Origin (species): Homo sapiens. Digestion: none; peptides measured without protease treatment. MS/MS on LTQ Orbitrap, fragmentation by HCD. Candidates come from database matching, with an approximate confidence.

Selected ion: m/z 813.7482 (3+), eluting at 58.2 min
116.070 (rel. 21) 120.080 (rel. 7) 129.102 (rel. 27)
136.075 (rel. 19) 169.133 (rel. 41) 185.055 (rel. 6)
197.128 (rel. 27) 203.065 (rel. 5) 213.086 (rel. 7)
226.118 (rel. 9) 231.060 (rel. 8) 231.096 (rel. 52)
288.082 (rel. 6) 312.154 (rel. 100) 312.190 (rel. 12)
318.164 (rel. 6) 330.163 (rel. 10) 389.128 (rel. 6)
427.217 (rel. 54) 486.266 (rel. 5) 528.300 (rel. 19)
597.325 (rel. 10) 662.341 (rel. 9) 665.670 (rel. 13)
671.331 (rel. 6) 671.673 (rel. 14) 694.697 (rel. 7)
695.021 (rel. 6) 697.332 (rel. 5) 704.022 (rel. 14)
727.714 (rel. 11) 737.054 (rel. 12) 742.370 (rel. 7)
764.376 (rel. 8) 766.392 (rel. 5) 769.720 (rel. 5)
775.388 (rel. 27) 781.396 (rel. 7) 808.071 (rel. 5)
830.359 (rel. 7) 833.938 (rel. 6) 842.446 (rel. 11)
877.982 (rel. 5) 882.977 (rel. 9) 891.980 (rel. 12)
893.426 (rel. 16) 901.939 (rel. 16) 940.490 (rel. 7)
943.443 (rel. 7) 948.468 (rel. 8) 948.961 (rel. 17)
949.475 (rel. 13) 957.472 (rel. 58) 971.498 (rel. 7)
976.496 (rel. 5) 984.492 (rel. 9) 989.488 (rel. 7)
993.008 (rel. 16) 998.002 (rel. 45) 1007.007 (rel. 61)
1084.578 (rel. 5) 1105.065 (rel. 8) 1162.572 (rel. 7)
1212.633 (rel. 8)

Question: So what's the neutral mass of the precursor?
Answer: First m/z − 1.00728, then × 3: 2438.223 Da.

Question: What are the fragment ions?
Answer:
mz,ion
116.070,y1
231.096,y2
330.163,y3
427.217,y4
737.054,y20+++
231.060,b2
288.082,b3
389.128,b4
830.359,b8
943.443,b9
764.376,b13++
893.426,b16++
957.472,b17++
1007.007,b18++
1105.065,b20++
1162.572,b21++
213.086,y2-H2O
312.154,y3-H2O
948.468,b17-H2O++
948.961,b17-NH3++
998.002,b18-H2O++
203.065,a2
808.071,p-NH3+++
169.133,internal-VP-CO
197.128,internal-VP

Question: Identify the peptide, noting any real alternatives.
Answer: DDGTGQKQIWRIEGSNKVPVDP (confidence 0.99)